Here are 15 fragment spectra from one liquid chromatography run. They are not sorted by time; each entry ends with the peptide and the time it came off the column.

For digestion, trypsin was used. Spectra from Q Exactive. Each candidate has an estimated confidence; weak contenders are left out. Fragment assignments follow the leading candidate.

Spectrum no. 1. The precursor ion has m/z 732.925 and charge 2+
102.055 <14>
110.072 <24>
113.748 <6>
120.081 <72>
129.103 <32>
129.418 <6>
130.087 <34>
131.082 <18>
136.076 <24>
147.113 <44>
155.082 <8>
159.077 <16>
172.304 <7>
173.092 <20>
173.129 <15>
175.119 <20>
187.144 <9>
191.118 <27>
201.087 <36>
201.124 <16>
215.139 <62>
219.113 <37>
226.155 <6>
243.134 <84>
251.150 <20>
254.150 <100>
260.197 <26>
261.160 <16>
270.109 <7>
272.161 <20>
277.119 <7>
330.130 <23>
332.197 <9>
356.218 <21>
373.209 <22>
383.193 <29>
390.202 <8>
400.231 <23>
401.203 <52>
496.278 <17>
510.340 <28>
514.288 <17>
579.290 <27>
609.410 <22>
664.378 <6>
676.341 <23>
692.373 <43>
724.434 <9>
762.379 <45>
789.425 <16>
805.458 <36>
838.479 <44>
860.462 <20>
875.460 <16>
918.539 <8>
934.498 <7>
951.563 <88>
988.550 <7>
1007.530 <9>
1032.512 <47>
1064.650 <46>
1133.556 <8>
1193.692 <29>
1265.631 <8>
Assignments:
| m/z | ion |
|---|---|
| 147.113 | y1 +K |
| 260.197 | y2 +I |
| 510.340 | y4 +HL |
| 609.410 | y5 +V |
| 724.434 | y6 +D |
| 838.479 | y7 +N |
| 951.563 | y8 +L |
| 1064.650 | y9 +I |
| 1193.692 | y10 +E |
| 159.077 | b2 +GT |
| 272.161 | b3 +I |
| 401.203 | b4 +E |
| 514.288 | b5 +I |
| 129.103 | y1-H2O |
| 130.087 | y1-NH3 |
| 254.150 | b3-H2O |
| 383.193 | b4-H2O |
| 496.278 | b5-H2O |
| 131.082 | a2 |
| 373.209 | a4 |
| 187.144 | int. TI-CO |
| 215.139 | int. TI |
| 243.134 | int. IE |
| 251.150 | int. HL |
| 356.218 | int. IEI |
| 102.055 | immonium E |
| 110.072 | immonium H |
Plausible peptides:
  GTIEILNDVHLIK (confidence 99%)
Retention time: 80.1 min

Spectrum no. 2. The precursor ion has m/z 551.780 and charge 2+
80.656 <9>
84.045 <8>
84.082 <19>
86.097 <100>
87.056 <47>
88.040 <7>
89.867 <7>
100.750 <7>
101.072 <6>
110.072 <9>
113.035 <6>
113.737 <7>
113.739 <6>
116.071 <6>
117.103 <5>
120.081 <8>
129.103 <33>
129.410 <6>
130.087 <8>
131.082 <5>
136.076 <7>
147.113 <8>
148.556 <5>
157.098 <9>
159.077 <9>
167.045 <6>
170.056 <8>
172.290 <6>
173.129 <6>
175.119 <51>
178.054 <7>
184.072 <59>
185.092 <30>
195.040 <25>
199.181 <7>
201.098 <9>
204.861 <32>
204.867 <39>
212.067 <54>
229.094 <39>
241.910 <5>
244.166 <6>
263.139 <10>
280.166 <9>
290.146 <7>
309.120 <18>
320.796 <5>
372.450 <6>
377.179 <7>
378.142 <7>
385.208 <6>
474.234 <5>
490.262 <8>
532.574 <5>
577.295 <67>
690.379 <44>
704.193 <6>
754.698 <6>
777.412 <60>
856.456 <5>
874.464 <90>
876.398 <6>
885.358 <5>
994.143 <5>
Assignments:
| m/z | ion |
|---|---|
| 175.119 | y1 +R |
| 290.146 | y2 +D |
| 377.179 | y3 +S |
| 490.262 | y4 +L |
| 577.295 | y5 +S |
| 690.379 | y6 +L |
| 777.412 | y7 +S |
| 874.464 | y8 +P |
| 229.094 | b2 +NN |
| 856.456 | y8-H2O |
| 212.067 | b2-NH3 |
| 309.120 | b3-NH3 |
| 87.056 | a1 |
| 201.098 | a2 |
| 157.098 | int. PS-CO |
| 185.092 | int. PS |
| 385.208 | int. PSLS |
| 86.097 | immonium L/I |
| 88.040 | immonium D |
Plausible peptides:
  NNPSLSLSDR (confidence 99%)
Retention time: 43.0 min

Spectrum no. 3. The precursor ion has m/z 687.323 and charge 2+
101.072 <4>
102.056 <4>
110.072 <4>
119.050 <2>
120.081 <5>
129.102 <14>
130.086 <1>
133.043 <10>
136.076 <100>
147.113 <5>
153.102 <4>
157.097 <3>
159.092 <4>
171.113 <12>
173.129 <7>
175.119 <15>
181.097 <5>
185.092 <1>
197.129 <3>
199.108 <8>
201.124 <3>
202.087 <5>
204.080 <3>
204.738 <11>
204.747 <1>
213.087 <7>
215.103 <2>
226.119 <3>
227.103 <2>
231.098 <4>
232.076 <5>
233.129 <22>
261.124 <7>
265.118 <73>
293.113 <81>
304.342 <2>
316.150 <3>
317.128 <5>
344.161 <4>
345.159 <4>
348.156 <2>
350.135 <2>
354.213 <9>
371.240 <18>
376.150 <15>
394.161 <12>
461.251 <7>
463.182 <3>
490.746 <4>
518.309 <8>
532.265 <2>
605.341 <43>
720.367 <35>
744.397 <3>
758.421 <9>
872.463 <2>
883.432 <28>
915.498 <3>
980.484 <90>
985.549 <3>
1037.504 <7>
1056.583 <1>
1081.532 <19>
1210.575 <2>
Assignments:
| m/z | ion |
|---|---|
| 175.119 | y1 +R |
| 371.240 | y3 +PV |
| 518.309 | y4 +F |
| 605.341 | y5 +S |
| 720.367 | y6 +D |
| 883.432 | y7 +Y |
| 980.484 | y8 +P |
| 490.746 | y8^2+ |
| 1081.532 | y9 +T |
| 1210.575 | y10 +E |
| 293.113 | b2 +YE |
| 394.161 | b3 +T |
| 354.213 | y3-NH3 |
| 532.265 | y9-H2O^2+ |
| 376.150 | b3-H2O |
| 265.118 | a2 |
| 171.113 | int. TP-CO |
| 181.097 | int. TP-H2O |
| 197.129 | int. PV |
| 199.108 | int. TP |
| 213.087 | int. ET-H2O |
| 231.098 | int. ET |
| 233.129 | int. PY-CO |
| 261.124 | int. PY |
| 350.135 | int. DSF |
| 463.182 | int. PYDS |
| 102.056 | immonium E |
| 120.081 | immonium F |
| 136.076 | immonium Y |
Plausible peptides:
  YETPYDSFPVR (confidence 99%)
Retention time: 65.3 min

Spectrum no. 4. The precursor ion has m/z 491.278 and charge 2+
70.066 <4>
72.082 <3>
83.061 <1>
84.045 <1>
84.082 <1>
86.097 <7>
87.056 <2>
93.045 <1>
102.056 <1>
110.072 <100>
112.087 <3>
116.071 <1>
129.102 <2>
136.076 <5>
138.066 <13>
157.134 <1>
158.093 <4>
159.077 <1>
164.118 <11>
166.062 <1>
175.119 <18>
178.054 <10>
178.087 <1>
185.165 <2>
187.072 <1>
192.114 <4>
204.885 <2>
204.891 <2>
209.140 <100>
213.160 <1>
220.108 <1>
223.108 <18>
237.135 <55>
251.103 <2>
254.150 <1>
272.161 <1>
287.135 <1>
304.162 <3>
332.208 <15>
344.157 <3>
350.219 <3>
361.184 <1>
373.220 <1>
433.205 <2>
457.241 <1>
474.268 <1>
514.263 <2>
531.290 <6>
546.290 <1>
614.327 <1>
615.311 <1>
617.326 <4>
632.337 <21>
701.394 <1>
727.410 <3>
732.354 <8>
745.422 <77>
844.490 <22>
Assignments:
| m/z | ion |
|---|---|
| 175.119 | y1 +R |
| 304.162 | y2 +E |
| 361.184 | y3 +G |
| 474.268 | y4 +L |
| 531.290 | y5 +G |
| 632.337 | y6 +T |
| 745.422 | y7 +L |
| 844.490 | y8 +V |
| 237.135 | b2 +HV |
| 350.219 | b3 +L |
| 158.093 | y1-NH3 |
| 287.135 | y2-NH3 |
| 344.157 | y3-NH3 |
| 457.241 | y4-NH3 |
| 514.263 | y5-NH3 |
| 614.327 | y6-H2O |
| 615.311 | y6-NH3 |
| 727.410 | y7-H2O |
| 332.208 | b3-H2O |
| 209.140 | a2 |
| 159.077 | int. TG |
| 185.165 | int. VL-CO |
| 187.072 | int. GE |
| 213.160 | int. VL |
| 254.150 | int. LTG-H2O |
| 272.161 | int. LTG |
| 72.082 | immonium V |
| 84.045 | immonium E-H2O |
| 86.097 | immonium L/I |
| 102.056 | immonium E |
| 110.072 | immonium H |
| 112.087 | immonium R-NH3 |
Plausible peptides:
  HVLTGLGER (confidence 99%)
Retention time: 35.4 min

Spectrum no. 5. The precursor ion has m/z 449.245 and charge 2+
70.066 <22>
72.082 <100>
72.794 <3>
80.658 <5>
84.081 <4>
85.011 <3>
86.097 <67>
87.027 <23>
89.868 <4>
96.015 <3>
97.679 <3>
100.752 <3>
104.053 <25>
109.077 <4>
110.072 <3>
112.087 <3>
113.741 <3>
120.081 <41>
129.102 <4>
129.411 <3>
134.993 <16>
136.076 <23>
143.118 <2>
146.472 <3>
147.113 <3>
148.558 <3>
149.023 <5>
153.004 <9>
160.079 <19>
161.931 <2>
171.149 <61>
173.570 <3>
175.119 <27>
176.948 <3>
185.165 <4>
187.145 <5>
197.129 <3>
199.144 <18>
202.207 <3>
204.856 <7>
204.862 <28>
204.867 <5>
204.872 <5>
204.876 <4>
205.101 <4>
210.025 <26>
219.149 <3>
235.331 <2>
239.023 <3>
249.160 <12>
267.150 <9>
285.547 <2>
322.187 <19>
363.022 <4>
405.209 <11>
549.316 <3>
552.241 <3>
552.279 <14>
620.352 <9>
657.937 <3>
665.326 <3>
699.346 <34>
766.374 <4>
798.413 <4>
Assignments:
| m/z | ion |
|---|---|
| 175.119 | y1 +R |
| 405.209 | y3 +TE |
| 552.279 | y4 +F |
| 699.346 | y5 +F |
| 798.413 | y6 +V |
| 199.144 | b2 +VV |
| 171.149 | a2 |
| 72.082 | immonium V |
| 112.087 | immonium R-NH3 |
| 120.081 | immonium F |
Plausible peptides:
  VVFFTER (confidence 99%)
Retention time: 60.2 min

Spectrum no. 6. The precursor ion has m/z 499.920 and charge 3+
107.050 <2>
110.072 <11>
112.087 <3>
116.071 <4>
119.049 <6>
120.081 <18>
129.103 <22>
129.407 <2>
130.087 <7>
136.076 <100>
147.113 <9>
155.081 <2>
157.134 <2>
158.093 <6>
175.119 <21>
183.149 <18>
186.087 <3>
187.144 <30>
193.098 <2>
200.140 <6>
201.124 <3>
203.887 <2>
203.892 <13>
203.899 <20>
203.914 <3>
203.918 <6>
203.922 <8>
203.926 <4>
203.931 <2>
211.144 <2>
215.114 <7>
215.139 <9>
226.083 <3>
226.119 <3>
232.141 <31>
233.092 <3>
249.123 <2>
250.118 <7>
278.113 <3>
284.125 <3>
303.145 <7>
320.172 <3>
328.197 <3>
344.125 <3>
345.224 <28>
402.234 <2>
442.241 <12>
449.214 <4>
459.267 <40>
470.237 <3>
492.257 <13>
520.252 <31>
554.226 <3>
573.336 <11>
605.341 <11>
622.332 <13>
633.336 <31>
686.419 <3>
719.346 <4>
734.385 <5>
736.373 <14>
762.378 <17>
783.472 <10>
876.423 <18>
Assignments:
| m/z | ion |
|---|---|
| 175.119 | y1 +R |
| 232.141 | y2 +G |
| 345.224 | y3 +I |
| 459.267 | y4 +N |
| 622.332 | y5 +Y |
| 736.373 | y6 +N |
| 320.172 | b2 +YR |
| 449.214 | b3 +E |
| 520.252 | b4 +A |
| 633.336 | b5 +L |
| 762.378 | b6 +E |
| 876.423 | b7 +N |
| 158.093 | y1-NH3 |
| 215.114 | y2-NH3 |
| 328.197 | y3-NH3 |
| 442.241 | y4-NH3 |
| 719.346 | y6-NH3 |
| 303.145 | b2-NH3 |
| 492.257 | a4 |
| 605.341 | a5 |
| 734.385 | a6 |
| 250.118 | int. NY-CO |
| 278.113 | int. NY |
| 112.087 | immonium R-NH3 |
| 136.076 | immonium Y |
Plausible peptides:
  YREALENYNIGR (confidence 99%)
Retention time: 48.9 min

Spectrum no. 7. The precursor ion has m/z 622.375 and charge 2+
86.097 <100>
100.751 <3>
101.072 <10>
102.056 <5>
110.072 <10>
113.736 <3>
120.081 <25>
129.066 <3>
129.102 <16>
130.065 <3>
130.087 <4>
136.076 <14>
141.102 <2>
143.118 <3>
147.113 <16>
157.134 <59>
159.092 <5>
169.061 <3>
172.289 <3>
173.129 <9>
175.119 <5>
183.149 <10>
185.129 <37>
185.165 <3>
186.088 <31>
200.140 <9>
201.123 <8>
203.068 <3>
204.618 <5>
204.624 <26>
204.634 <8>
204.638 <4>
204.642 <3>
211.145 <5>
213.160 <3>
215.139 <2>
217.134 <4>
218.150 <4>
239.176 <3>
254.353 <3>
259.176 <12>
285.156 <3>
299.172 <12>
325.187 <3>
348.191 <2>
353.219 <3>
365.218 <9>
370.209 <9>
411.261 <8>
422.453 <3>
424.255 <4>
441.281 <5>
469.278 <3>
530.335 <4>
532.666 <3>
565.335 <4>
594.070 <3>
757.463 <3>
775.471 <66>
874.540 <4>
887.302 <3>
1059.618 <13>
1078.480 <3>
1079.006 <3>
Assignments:
| m/z | ion |
|---|---|
| 147.113 | y1 +K |
| 218.150 | y2 +A |
| 365.218 | y3 +F |
| 565.335 | y5 +SL |
| 775.471 | y7 +PL |
| 874.540 | y8 +V |
| 1059.618 | y10 +GQ |
| 185.129 | b2 +AL |
| 370.209 | b4 +GQ |
| 469.278 | b5 +V |
| 129.102 | y1-H2O |
| 130.087 | y1-NH3 |
| 200.140 | y2-H2O |
| 201.123 | y2-NH3 |
| 348.191 | y3-NH3 |
| 757.463 | y7-H2O |
| 157.134 | a2 |
| 441.281 | a5 |
| 183.149 | int. PL-CO |
| 186.088 | int. GQ |
| 211.145 | int. PL |
| 285.156 | int. GQV |
| 299.172 | int. LGQ |
| 325.187 | int. QVP |
| 411.261 | int. PLSL |
| 86.097 | immonium L/I |
| 101.072 | immonium Q |
| 120.081 | immonium F |
Plausible peptides:
  ALGQVPLSLFAK (confidence 99%)
Retention time: 85.5 min

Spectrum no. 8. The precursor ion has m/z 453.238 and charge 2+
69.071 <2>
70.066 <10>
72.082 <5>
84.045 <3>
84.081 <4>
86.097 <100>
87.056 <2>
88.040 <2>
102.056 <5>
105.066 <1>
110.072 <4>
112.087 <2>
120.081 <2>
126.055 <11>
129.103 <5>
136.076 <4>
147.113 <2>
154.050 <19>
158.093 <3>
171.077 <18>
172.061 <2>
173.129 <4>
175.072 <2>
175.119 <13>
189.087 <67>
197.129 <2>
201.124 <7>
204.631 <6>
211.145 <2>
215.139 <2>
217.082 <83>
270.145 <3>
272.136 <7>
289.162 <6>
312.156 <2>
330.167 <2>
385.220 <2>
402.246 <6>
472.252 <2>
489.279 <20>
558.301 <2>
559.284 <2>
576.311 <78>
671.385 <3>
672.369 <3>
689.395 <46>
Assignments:
| m/z | ion |
|---|---|
| 175.119 | y1 +R |
| 289.162 | y2 +N |
| 402.246 | y3 +L |
| 489.279 | y4 +S |
| 576.311 | y5 +S |
| 689.395 | y6 +I |
| 217.082 | b2 +SE |
| 330.167 | b3 +I |
| 158.093 | y1-NH3 |
| 272.136 | y2-NH3 |
| 385.220 | y3-NH3 |
| 472.252 | y4-NH3 |
| 558.301 | y5-H2O |
| 559.284 | y5-NH3 |
| 671.385 | y6-H2O |
| 672.369 | y6-NH3 |
| 312.156 | b3-H2O |
| 189.087 | a2 |
| 173.129 | int. IS-CO |
| 175.072 | int. SS |
| 201.124 | int. IS |
| 84.045 | immonium E-H2O |
| 86.097 | immonium L/I |
| 87.056 | immonium N |
| 102.056 | immonium E |
| 112.087 | immonium R-NH3 |
Plausible peptides:
  SEISSLNR (confidence 99%)
Retention time: 33.5 min

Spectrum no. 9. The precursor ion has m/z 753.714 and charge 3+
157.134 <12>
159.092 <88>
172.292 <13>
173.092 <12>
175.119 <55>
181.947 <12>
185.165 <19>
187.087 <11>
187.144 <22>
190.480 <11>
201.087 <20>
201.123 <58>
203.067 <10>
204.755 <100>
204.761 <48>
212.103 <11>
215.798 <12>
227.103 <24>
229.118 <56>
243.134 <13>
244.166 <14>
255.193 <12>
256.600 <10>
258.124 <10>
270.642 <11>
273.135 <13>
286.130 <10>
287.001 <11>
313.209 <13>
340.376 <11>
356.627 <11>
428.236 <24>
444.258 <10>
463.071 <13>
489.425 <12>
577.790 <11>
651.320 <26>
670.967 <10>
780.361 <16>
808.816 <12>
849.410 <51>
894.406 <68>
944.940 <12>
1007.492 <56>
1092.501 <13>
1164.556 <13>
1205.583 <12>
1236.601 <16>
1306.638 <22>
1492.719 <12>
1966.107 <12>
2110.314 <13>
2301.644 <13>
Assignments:
| m/z | ion |
|---|---|
| 175.119 | y1 +R |
| 651.320 | y5 |
| 780.361 | y6 +E |
| 894.406 | y7 +N |
| 1007.492 | y8 +L |
| 1306.638 | y11 +AEV |
| 1492.719 | y12 +W |
| 313.209 | b2 +RR |
| 428.236 | b3 +D |
| 159.092 | immonium W |
Plausible peptides:
  RRDPELWAEVLNESNQFR (confidence 99%)
Retention time: 82.5 min

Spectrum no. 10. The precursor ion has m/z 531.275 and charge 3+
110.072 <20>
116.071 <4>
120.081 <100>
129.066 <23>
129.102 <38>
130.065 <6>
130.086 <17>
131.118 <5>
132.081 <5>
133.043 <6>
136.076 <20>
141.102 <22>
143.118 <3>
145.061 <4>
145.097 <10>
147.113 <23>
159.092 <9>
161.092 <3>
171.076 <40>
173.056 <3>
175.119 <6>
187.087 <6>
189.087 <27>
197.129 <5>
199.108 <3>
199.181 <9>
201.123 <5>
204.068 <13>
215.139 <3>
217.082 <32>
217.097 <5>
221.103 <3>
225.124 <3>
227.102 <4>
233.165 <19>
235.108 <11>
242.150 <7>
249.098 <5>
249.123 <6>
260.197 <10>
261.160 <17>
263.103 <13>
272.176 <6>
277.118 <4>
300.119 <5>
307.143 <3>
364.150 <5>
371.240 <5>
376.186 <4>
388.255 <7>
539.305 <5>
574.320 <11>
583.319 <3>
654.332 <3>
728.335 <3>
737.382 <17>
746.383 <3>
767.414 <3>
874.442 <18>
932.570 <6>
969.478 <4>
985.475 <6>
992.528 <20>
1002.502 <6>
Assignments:
| m/z | ion |
|---|---|
| 147.113 | y1 +K |
| 260.197 | y2 +L |
| 388.255 | y4 +GA |
| 574.320 | y6 +GE |
| 737.382 | y7 +Y |
| 874.442 | y8 +H |
| 1002.502 | y9 +Q |
| 217.082 | b2 +TD |
| 364.150 | b3 +F |
| 129.102 | y1-H2O |
| 130.086 | y1-NH3 |
| 985.475 | y9-NH3 |
| 189.087 | a2 |
| 129.066 | int. GA |
| 233.165 | int. FL-CO |
| 235.108 | int. DF-CO |
| 242.150 | int. IQ |
| 261.160 | int. FL |
| 263.103 | int. DF |
| 376.186 | int. DFL |
| 110.072 | immonium H |
| 120.081 | immonium F |
| 136.076 | immonium Y |
Plausible peptides:
  TDFLIQHYGEGALK (confidence 99%)
Retention time: 66.3 min

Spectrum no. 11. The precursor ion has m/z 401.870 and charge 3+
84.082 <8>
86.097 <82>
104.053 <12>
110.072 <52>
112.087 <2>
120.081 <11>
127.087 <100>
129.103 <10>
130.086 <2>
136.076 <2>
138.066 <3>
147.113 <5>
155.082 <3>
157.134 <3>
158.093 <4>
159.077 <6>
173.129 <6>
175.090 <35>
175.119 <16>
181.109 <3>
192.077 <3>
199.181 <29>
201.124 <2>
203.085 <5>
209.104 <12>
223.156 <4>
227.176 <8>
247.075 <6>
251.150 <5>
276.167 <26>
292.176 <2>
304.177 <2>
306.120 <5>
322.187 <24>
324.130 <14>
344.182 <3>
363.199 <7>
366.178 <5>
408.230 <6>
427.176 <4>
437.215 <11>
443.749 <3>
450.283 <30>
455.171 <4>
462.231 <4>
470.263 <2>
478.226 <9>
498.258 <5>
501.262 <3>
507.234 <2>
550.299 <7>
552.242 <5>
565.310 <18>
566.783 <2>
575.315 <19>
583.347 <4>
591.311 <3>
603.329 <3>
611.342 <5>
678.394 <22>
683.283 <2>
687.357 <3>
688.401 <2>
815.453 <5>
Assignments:
| m/z | ion |
|---|---|
| 147.113 | y1 +K |
| 450.283 | y3 +FR |
| 565.310 | y4 +D |
| 678.394 | y5 +L |
| 815.453 | y6 +H |
| 408.230 | y6^2+ |
| 443.749 | y7^2+ +A |
| 501.262 | y8^2+ +D |
| 566.783 | y9^2+ +M |
| 203.085 | b2 +AM |
| 129.103 | y1-H2O |
| 130.086 | y1-NH3 |
| 175.090 | a2 |
| 181.109 | int. AH-CO |
| 209.104 | int. AH |
| 223.156 | int. HL-CO |
| 247.075 | int. MD |
| 251.150 | int. HL |
| 304.177 | int. FR |
| 322.187 | int. AHL |
| 324.130 | int. DAH |
| 366.178 | int. HLD |
| 437.215 | int. DAHL |
| 455.171 | int. MDAH |
| 84.082 | immonium K-NH3 |
| 86.097 | immonium L/I |
| 104.053 | immonium M |
| 110.072 | immonium H |
| 112.087 | immonium R-NH3 |
| 120.081 | immonium F |
Plausible peptides:
  AMDAHLDFRK (confidence 99%)
Apparently also in the isolation window: HRGFLIDTSR, 3+, precursor 401.22. Ions: y1 175.119, y3 363.199, y4 478.226, b4 498.258, y5 591.311, b5 611.342
Retention time: 42.3 min

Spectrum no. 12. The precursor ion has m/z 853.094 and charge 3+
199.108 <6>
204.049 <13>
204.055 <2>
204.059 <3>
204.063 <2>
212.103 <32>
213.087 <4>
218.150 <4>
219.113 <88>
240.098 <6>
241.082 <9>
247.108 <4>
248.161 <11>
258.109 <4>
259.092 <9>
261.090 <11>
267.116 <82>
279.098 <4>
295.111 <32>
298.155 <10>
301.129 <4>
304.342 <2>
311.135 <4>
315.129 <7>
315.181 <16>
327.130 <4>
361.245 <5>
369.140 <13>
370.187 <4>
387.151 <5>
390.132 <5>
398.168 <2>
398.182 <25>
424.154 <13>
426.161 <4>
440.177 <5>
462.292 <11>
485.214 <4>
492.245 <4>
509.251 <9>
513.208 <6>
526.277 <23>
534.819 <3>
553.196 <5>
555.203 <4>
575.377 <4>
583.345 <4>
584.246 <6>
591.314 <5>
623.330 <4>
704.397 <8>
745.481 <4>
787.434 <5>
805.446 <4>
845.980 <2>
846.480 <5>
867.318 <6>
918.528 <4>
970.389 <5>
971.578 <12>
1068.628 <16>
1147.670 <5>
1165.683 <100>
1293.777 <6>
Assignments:
| m/z | ion |
|---|---|
| 248.161 | y2 +TK |
| 361.245 | y3 +L |
| 462.292 | y4 +T |
| 575.377 | y5 +I |
| 745.481 | y7 +AV |
| 971.578 | y9 +PE |
| 1068.628 | y10 +P |
| 534.819 | y10^2+ |
| 1165.683 | y11 +P |
| 583.345 | y11^2+ |
| 1293.777 | y12 +K |
| 845.980 | y15^2+ +PNW |
| 295.111 | b2 +YM |
| 424.154 | b3 +E |
| 553.196 | b4 +E |
| 867.318 | b7 +QAD |
| 1147.670 | y11-H2O |
| 267.116 | a2 |
| 212.103 | int. PN |
| 213.087 | int. DP |
| 240.098 | int. EQ-H2O |
| 241.082 | int. EE-H2O |
| 258.109 | int. EQ |
| 259.092 | int. EE |
| 261.090 | int. ME |
| 301.129 | int. NW |
| 315.129 | int. QAD |
| 315.181 | int. WK |
| 327.130 | int. DPN |
| 369.140 | int. EEQ-H2O |
| 387.151 | int. EEQ |
| 390.132 | int. MEE |
| 398.168 | int. ADPN |
| 398.182 | int. PNW |
| 492.245 | int. PPPEA |
| 513.208 | int. DPNW |
| 526.277 | int. PNWK |
| 591.314 | int. PPPEAV |
| 623.330 | int. PNWKP |
Plausible peptides:
  YMEEQADPNWKPPPEAVITLTK (confidence 99%)
Retention time: 74.1 min

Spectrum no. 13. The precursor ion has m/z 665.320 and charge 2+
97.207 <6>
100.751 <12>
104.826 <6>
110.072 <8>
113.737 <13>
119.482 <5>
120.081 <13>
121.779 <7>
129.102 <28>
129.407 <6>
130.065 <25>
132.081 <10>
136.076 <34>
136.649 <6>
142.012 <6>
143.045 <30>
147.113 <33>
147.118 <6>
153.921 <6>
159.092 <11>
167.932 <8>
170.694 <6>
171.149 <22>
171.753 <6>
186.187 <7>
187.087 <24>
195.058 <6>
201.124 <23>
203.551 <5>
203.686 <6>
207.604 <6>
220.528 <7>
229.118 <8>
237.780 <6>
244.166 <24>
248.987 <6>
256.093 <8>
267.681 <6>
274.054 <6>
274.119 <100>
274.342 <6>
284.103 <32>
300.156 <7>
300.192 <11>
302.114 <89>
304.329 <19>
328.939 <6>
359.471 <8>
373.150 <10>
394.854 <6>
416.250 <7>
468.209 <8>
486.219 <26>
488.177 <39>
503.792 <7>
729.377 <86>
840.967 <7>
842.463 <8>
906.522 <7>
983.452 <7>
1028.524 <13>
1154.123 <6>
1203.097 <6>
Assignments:
| m/z | ion |
|---|---|
| 147.113 | y1 +K |
| 244.166 | y2 +P |
| 416.250 | y4 +TA |
| 729.377 | y7 +PTD |
| 842.463 | y8 +I |
| 1028.524 | y10 +AD |
| 302.114 | b2 +DW |
| 373.150 | b3 +A |
| 488.177 | b4 +D |
| 129.102 | y1-H2O |
| 284.103 | b2-H2O |
| 274.119 | a2 |
| 201.124 | int. DI-CO |
| 229.118 | int. DI |
| 300.156 | int. ADI |
| 486.219 | int. PTDTA |
| 159.092 | immonium W |
Plausible peptides:
  DWADIPTDTAPK (confidence 99%)
Retention time: 61.5 min

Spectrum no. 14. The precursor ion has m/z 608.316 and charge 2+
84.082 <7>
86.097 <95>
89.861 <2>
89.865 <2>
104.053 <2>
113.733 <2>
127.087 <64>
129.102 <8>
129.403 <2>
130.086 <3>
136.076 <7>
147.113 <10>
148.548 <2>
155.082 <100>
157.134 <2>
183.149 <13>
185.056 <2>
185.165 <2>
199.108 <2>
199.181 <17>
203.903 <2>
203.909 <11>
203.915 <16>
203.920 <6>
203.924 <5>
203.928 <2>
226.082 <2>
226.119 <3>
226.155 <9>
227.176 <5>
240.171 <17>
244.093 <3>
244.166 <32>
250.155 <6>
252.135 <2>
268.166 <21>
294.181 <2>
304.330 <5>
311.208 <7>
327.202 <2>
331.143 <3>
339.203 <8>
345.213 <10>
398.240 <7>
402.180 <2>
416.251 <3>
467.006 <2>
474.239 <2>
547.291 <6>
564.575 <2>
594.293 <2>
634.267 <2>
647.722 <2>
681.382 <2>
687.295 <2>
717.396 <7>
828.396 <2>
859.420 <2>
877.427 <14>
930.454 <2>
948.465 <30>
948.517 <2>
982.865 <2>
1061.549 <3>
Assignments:
| m/z | ion |
|---|---|
| 147.113 | y1 +K |
| 244.166 | y2 +P |
| 345.213 | y3 +T |
| 416.251 | y4 +A |
| 547.291 | y5 +M |
| 717.396 | y7 +GI |
| 877.427 | y8 +C[+57.0215] |
| 948.465 | y9 +A |
| 1061.549 | y10 +I |
| 155.082 | b2 +GP |
| 268.166 | b3 +I |
| 339.203 | b4 +A |
| 129.102 | y1-H2O |
| 130.086 | y1-NH3 |
| 226.155 | y2-H2O |
| 327.202 | y3-H2O |
| 398.240 | y4-H2O |
| 859.420 | y8-H2O |
| 930.454 | y9-H2O |
| 250.155 | b3-H2O |
| 127.087 | a2 |
| 240.171 | a3 |
| 311.208 | a4 |
| 199.108 | int. TP |
| 331.143 | int. C[+57.0215]GI |
| 402.180 | int. IAC[+57.0215]G |
| 84.082 | immonium K-NH3 |
| 86.097 | immonium L/I |
| 104.053 | immonium M |
Plausible peptides:
  GPIAC[+57.0215]GIMATPK (confidence 99%)
Retention time: 54.8 min

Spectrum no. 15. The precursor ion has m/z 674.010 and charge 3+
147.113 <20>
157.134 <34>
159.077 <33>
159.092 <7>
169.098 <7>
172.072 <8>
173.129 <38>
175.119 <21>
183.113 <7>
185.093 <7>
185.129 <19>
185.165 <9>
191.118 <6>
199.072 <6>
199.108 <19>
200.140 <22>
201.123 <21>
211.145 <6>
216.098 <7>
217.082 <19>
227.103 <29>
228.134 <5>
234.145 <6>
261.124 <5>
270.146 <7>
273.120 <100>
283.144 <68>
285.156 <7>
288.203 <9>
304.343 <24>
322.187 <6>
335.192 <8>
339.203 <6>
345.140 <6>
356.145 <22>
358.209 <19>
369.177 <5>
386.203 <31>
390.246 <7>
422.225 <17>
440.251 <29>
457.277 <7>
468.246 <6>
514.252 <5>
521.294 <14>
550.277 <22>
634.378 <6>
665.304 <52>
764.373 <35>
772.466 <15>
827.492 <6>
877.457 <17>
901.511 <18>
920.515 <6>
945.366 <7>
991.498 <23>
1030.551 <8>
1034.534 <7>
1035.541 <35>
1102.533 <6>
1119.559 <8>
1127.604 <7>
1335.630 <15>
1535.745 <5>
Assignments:
| m/z | ion |
|---|---|
| 147.113 | y1 +K |
| 390.246 | y3 +SR |
| 550.277 | y4 +C[+57.0215] |
| 665.304 | y5 +D |
| 764.373 | y6 +V |
| 877.457 | y7 +L |
| 991.498 | y8 +N |
| 1119.559 | y9 +Q |
| 1335.630 | y11 +SE |
| 1535.745 | y13 +SL |
| 159.077 | b2 +TG |
| 273.120 | b3 +N |
| 386.203 | b4 +L |
| 1102.533 | y9-NH3 |
| 369.177 | b4-NH3 |
| 468.246 | b5-NH3 |
| 358.209 | a4 |
| 285.156 | int. GNL |
| 345.140 | int. SEQ |
Plausible peptides:
  TGNLVSLSEQNLVDC[+57.0215]SRK (confidence 99%)
Retention time: 66.0 min